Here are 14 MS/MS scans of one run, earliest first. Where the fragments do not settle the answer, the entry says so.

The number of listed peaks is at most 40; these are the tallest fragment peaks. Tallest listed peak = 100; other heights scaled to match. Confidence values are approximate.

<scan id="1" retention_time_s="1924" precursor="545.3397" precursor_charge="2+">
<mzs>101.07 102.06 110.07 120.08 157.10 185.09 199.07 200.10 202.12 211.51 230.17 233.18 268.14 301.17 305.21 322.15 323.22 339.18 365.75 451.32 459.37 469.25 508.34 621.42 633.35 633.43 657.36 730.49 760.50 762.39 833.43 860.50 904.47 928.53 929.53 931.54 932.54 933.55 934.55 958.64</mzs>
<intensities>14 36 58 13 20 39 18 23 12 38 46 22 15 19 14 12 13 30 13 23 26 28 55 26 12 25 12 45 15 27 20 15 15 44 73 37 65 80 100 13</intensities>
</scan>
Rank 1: (ac)-AAQRLGK(tmtpro) (prob. 98%)
Theoretical neutral mass: 1088.6627 Da | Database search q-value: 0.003 | Species: Homo sapiens
Ion assignments:
| m/z | ion |
|---|---|
| 451.32 | y1 |
| 508.34 | y2 |
| 621.42 | y3 |
| 185.09 | b2 |
| 469.25 | b4 |
| 760.50 | y4-NH3 |
| 157.10 | a2 |
| 101.07 | imm(Q) |
| 305.21 | tag ion |

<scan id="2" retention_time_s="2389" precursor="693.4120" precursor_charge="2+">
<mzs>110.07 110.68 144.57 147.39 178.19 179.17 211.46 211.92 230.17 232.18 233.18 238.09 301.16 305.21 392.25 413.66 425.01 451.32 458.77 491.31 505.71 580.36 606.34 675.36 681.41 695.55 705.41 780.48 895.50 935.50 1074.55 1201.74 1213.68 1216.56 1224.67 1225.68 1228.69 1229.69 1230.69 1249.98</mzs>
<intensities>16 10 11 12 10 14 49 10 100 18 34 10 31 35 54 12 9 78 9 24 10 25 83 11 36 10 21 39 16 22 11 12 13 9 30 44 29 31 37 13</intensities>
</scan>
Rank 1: (tmtpro)-SVDVTEK(tmtpro) (prob. 99%)
Theoretical neutral mass: 1384.8059 Da | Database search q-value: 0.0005
Ion assignments:
| m/z | ion |
|---|---|
| 451.32 | y1 |
| 580.36 | y2 |
| 681.41 | y3 |
| 780.48 | y4 |
| 895.50 | y5 |
| 392.25 | b1 |
| 491.31 | b2 |
| 606.34 | b3 |
| 705.41 | b4 |
| 935.50 | b6 |
| 305.21 | tag ion |

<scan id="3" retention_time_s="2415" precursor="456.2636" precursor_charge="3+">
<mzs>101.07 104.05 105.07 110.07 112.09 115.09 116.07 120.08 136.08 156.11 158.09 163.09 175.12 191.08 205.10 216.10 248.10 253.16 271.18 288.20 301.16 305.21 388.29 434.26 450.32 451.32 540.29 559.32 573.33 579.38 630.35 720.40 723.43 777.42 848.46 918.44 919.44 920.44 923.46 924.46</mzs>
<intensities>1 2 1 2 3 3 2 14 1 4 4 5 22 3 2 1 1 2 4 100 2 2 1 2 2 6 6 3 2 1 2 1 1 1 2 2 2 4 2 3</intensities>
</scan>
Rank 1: (tmtpro)-ERFAGVDIR (prob. 99%)
Theoretical neutral mass: 1365.7689 Da | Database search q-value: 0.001 | Species: Homo sapiens
Ion assignments:
| m/z | ion |
|---|---|
| 175.12 | y1 |
| 288.20 | y2 |
| 559.32 | y5 |
| 630.35 | y6 |
| 777.42 | y7 |
| 434.26 | b1 |
| 540.29 | b7++ |
| 158.09 | y1-NH3 |
| 271.18 | y2-NH3 |
| 573.33 | b2-NH3 |
| 720.40 | b3-NH3 |
| 848.46 | b5-NH3 |
| 112.09 | imm(R-NH3) |
| 120.08 | imm(F) |
| 305.21 | tag ion |

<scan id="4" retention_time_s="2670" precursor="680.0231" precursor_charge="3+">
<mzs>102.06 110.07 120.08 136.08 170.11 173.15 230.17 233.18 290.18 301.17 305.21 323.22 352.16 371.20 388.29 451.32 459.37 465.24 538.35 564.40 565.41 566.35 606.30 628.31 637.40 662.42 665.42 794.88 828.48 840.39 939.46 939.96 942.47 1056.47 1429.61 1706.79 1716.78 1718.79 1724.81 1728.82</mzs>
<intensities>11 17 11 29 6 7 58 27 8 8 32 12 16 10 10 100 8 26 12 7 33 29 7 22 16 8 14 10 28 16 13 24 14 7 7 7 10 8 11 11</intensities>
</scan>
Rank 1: (tmtpro)-C(cam)YPDRVDYVDK(tmtpro) (prob. 99%)
Theoretical neutral mass: 2037.0487 Da | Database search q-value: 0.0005 | Species: Homo sapiens
Ion assignments:
| m/z | ion |
|---|---|
| 451.32 | y1 |
| 566.35 | y2 |
| 665.42 | y3 |
| 828.48 | y4 |
| 465.24 | b1 |
| 628.31 | b2 |
| 840.39 | b4 |
| 371.20 | int. DRV |
| 136.08 | imm(Y) |
| 305.21 | tag ion |

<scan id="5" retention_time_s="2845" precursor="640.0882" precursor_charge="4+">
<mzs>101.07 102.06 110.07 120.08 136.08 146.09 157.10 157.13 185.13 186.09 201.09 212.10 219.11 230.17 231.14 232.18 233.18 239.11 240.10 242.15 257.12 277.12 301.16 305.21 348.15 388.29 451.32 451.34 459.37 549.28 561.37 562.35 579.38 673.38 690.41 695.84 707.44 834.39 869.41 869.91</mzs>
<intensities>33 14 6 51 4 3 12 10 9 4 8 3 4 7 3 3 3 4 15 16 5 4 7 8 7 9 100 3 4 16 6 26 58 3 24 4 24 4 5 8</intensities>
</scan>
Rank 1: (tmtpro)-EDGGFRHSEAFEALQQK(tmtpro) (prob. 90%)
Theoretical neutral mass: 2556.3218 Da | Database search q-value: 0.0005 | Species: Homo sapiens
Ion assignments:
| m/z | ion |
|---|---|
| 451.32 | y1 |
| 579.38 | y2 |
| 707.44 | y3 |
| 549.28 | b2 |
| 695.84 | b10++ |
| 869.41 | b13++ |
| 561.37 | y2-H2O |
| 562.35 | y2-NH3 |
| 690.41 | y3-NH3 |
| 157.13 | int. AL-CO |
| 185.13 | int. AL |
| 201.09 | int. EA |
| 219.11 | int. AF |
| 242.15 | int. LQ |
| 257.12 | int. QQ |
| 277.12 | int. FE |
| 348.15 | int. EAF |
| 101.07 | imm(Q) |
| 102.06 | imm(E) |
| 110.07 | imm(H) |
| 120.08 | imm(F) |
| 305.21 | tag ion |
| 869.91 | b13++ isotope |

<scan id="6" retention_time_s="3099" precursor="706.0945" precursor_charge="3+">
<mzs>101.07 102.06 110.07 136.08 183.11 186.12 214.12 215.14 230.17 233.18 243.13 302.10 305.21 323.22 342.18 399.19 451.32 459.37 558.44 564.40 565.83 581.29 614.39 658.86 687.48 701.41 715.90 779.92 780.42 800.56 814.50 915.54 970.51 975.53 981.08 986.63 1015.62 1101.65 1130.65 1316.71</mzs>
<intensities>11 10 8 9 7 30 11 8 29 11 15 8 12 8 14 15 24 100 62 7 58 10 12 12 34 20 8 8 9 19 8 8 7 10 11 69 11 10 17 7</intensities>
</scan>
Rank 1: (tmtpro)-VAVEAVIQSHLDVK(tmtpro) (prob. 40%); (tmtpro)-PLRTGMLELRGHK(tmtpro) (prob. 20%)
Different peptides fit this precursor.
Ion assignments (top candidate):
| m/z | ion |
|---|---|
| 451.32 | y1 |
| 1130.65 | y7 |
| 565.83 | y7++ |
| 986.63 | b7 |
| 101.07 | imm(Q) |
| 102.06 | imm(E) |
| 110.07 | imm(H) |
| 305.21 | tag ion |

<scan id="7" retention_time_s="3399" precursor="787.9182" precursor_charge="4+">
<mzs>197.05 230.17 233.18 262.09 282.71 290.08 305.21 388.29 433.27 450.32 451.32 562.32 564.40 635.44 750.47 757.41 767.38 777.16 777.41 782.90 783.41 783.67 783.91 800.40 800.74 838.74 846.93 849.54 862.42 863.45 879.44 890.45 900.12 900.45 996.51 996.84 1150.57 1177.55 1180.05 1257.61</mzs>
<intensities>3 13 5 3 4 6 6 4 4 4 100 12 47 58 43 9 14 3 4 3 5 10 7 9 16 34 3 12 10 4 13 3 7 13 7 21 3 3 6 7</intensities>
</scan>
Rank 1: (tmtpro)-QESTEYRRQVQSLTC(cam)EVDALK(tmtpro) (prob. 90%)
Theoretical neutral mass: 3147.6480 Da | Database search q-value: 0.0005 | Species: Homo sapiens
Ion assignments:
| m/z | ion |
|---|---|
| 451.32 | y1 |
| 564.40 | y2 |
| 282.71 | y2++ |
| 635.44 | y3 |
| 750.47 | y4 |
| 849.54 | y5 |
| 757.41 | y16+++ |
| 433.27 | b1 |
| 562.32 | b2 |
| 879.44 | b5 |
| 1150.57 | b16++ |
| 767.38 | b16+++ |
| 800.40 | b17+++ |
| 1257.61 | b18++ |
| 838.74 | b18+++ |
| 862.42 | b19+++ |
| 900.12 | b20+++ |
| 782.90 | b10-NH3++ |
| 846.93 | b11-NH3++ |
| 890.45 | b12-NH3++ |
| 783.41 | p-H2O++++ |
| 783.67 | p-NH3++++ |
| 262.09 | int. TC(cam) |
| 290.08 | int. C(cam)E |
| 305.21 | tag ion |
| 783.91 | p-NH3++++ isotope |
| 800.74 | b17+++ isotope |
| 900.45 | b20+++ isotope |

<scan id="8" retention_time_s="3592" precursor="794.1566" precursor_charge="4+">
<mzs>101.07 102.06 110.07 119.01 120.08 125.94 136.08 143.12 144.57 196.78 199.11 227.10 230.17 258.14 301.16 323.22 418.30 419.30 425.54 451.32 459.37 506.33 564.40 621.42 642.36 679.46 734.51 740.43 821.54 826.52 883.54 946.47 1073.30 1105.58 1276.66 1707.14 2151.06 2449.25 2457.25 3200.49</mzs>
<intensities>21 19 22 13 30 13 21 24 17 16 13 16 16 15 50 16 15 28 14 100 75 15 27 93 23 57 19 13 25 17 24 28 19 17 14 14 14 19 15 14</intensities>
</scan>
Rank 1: (tmtpro)-AHEPTYFTVDC(cam)AEAGQGDVSIGIK(tmtpro) (prob. 90%)
Theoretical neutral mass: 3172.5996 Da | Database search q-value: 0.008 | Species: Homo sapiens
Ion assignments:
| m/z | ion |
|---|---|
| 451.32 | y1 |
| 564.40 | y2 |
| 621.42 | y3 |
| 734.51 | y4 |
| 821.54 | y5 |
| 642.36 | b3 |
| 258.14 | int. SIG |
| 101.07 | imm(Q) |
| 102.06 | imm(E) |
| 110.07 | imm(H) |
| 120.08 | imm(F) |
| 136.08 | imm(Y) |

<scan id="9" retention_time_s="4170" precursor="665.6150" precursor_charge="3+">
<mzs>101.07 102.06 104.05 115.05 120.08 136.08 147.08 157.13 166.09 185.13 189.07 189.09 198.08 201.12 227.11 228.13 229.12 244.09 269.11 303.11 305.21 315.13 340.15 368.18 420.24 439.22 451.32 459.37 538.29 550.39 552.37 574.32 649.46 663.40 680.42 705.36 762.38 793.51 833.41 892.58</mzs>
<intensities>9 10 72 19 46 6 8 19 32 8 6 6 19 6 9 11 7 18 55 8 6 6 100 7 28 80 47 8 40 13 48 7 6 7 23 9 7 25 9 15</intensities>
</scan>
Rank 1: (tmtpro)-DPGMGAM(ox)GGMGGGMGGGMF (prob. 50%); (tmtpro)-DPGMGAMGGMGGGM(ox)GGGMF (prob. 15%); (tmtpro)-DPGMGAMGGM(ox)GGGMGGGMF (prob. 15%); (tmtpro)-DPGMGAMGGMGGGMGGGM(ox)F (prob. 10%)
The fragments leave the site open.
Species: Homo sapiens
Ion assignments (top candidate):
| m/z | ion |
|---|---|
| 166.09 | y1 |
| 420.24 | b1 |
| 574.32 | b3 |
| 705.36 | b4 |
| 762.38 | b5 |
| 833.41 | b6 |
| 303.11 | int. GGMG |
| 104.05 | imm(M) |
| 120.08 | imm(F) |
| 305.21 | tag ion |

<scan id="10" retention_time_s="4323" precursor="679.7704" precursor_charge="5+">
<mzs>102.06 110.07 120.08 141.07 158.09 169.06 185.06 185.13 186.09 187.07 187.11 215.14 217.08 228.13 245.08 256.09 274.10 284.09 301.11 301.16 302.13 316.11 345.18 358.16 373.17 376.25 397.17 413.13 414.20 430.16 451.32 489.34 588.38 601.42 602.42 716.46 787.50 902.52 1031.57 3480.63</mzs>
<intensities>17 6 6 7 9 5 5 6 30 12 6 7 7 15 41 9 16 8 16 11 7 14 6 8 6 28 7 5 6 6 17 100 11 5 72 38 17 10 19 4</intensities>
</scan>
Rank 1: (tmtpro)-ALINADELASDVAGAEALLDRHQEHK(tmtpro) (prob. 90%)
Theoretical neutral mass: 3393.8138 Da | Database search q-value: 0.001 | Species: Homo sapiens
Ion assignments:
| m/z | ion |
|---|---|
| 451.32 | y1 |
| 588.38 | y2 |
| 376.25 | b1 |
| 489.34 | b2 |
| 602.42 | b3 |
| 716.46 | b4 |
| 787.50 | b5 |
| 902.52 | b6 |
| 1031.57 | b7 |
| 158.09 | int. NA-CO |
| 185.13 | int. LA |
| 186.09 | int. NA |
| 187.07 | int. AD |
| 217.08 | int. DE-CO |
| 228.13 | int. IN |
| 245.08 | int. DE |
| 256.09 | int. ASD-H2O |
| 274.10 | int. ASD |
| 301.11 | int. NAD |
| 302.13 | int. SDV |
| 316.11 | int. ADE |
| 358.16 | int. DEL |
| 373.17 | int. ASDV |
| 414.20 | int. INAD |
| 430.16 | int. NADE |
| 102.06 | imm(E) |
| 110.07 | imm(H) |

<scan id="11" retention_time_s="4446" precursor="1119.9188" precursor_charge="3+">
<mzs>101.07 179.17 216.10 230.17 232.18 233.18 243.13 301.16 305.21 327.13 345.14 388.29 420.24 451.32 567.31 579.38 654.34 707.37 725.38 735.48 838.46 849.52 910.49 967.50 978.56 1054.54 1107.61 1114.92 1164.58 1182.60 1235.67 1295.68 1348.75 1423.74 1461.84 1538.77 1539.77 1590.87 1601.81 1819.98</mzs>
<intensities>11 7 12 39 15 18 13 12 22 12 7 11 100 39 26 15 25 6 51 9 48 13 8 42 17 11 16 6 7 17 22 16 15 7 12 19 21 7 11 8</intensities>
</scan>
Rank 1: (tmtpro)-DFSALESQLQDTQELLQEENRQK(tmtpro) (prob. 99%)
Theoretical neutral mass: 3356.7345 Da | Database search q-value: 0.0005 | Species: Homo sapiens
Ion assignments:
| m/z | ion |
|---|---|
| 451.32 | y1 |
| 579.38 | y2 |
| 735.48 | y3 |
| 849.52 | y4 |
| 978.56 | y5 |
| 1107.61 | y6 |
| 1235.67 | y7 |
| 1348.75 | y8 |
| 1461.84 | y9 |
| 1590.87 | y10 |
| 1819.98 | y12 |
| 910.49 | y12++ |
| 420.24 | b1 |
| 567.31 | b2 |
| 654.34 | b3 |
| 725.38 | b4 |
| 838.46 | b5 |
| 967.50 | b6 |
| 1054.54 | b7 |
| 1182.60 | b8 |
| 1295.68 | b9 |
| 1423.74 | b10 |
| 1538.77 | b11 |
| 707.37 | b4-H2O |
| 1164.58 | b8-H2O |
| 216.10 | int. SQ |
| 243.13 | int. LE |
| 327.13 | int. ESQ-H2O |
| 345.14 | int. ESQ |
| 101.07 | imm(Q) |
| 305.21 | tag ion |
| 1539.77 | b11 isotope |

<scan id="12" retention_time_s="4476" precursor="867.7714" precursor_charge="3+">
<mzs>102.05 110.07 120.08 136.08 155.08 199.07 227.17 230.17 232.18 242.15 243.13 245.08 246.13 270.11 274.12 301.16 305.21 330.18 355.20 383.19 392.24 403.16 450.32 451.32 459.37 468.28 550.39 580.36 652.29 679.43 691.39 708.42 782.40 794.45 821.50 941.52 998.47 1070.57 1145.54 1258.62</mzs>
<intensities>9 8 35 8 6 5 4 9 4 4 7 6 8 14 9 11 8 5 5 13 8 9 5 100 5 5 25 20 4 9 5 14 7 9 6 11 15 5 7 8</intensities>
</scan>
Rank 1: (tmtpro)-YGQESEFLC(cam)LEFDEVK(tmtpro) (prob. 99%)
Theoretical neutral mass: 2600.2966 Da | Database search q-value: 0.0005 | Species: Homo sapiens
Ion assignments:
| m/z | ion |
|---|---|
| 451.32 | y1 |
| 550.39 | y2 |
| 679.43 | y3 |
| 794.45 | y4 |
| 941.52 | y5 |
| 1070.57 | y6 |
| 468.28 | b1 |
| 782.40 | b4 |
| 998.47 | b6 |
| 1145.54 | b7 |
| 1258.62 | b8 |
| 243.13 | int. LE |
| 245.08 | int. DE |
| 246.13 | int. LC(cam)-CO |
| 274.12 | int. LC(cam) |
| 403.16 | int. C(cam)LE |
| 102.05 | imm(E) |
| 120.08 | imm(F) |
| 136.08 | imm(Y) |
| 305.21 | tag ion |

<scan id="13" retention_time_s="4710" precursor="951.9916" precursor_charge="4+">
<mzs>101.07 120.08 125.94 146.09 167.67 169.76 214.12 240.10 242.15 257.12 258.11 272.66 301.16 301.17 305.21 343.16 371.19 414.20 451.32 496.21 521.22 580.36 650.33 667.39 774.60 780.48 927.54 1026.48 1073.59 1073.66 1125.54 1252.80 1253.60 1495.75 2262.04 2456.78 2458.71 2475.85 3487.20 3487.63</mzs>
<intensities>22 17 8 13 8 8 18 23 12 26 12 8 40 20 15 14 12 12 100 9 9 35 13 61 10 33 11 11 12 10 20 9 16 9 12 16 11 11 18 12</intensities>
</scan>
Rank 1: (tmtpro)-SEEM(ox)QTVQQEQLLQETQALQQSFLSEK(tmtpro) (prob. 90%)
Theoretical neutral mass: 3803.9384 Da | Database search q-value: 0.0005 | Species: Homo sapiens
Ion assignments:
| m/z | ion |
|---|---|
| 451.32 | y1 |
| 580.36 | y2 |
| 667.39 | y3 |
| 780.48 | y4 |
| 927.54 | y5 |
| 650.33 | b3 |
| 1026.48 | b6 |
| 1125.54 | b7 |
| 1253.60 | b8 |
| 240.10 | int. QE-H2O |
| 242.15 | int. QL |
| 257.12 | int. QQ |
| 258.11 | int. QE |
| 371.19 | int. EQL |
| 101.07 | imm(Q) |
| 120.08 | imm(F) |
| 305.21 | tag ion |

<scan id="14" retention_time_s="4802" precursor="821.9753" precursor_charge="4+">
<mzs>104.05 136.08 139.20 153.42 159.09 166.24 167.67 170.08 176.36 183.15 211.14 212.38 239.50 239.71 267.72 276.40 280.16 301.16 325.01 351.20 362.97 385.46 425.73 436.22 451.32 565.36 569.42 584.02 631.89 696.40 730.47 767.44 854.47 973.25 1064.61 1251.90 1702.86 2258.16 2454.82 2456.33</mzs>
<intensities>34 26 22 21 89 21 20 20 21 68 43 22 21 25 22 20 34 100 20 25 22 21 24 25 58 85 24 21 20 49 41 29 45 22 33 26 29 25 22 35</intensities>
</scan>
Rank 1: (tmtpro)-AAAVLPVLDLAQRQNGWLPISAMNK(tmtpro) (prob. 90%)
Theoretical neutral mass: 3283.8724 Da | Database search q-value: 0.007 | Species: Homo sapiens
Ion assignments:
| m/z | ion |
|---|---|
| 451.32 | y1 |
| 565.36 | y2 |
| 696.40 | y3 |
| 767.44 | y4 |
| 854.47 | y5 |
| 1064.61 | y7 |
| 730.47 | b5 |
| 104.05 | imm(M) |
| 159.09 | imm(W) |

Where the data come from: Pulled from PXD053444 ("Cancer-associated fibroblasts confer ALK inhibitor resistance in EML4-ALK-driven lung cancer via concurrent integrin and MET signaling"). Species of origin: Homo sapiens. Sample conditions: run type: fraction series; extract: whole proteome (no phospho-enrichment); tmt channels: vehicle (DMSO) or ALK inhibitor (AL1), monoculture or coculture with fibroblasts, 4 replicates each; fraction: 11. The protein sample was treated with trypsin for digestion. Which instrument and fragmentation? Q Exactive and HCD.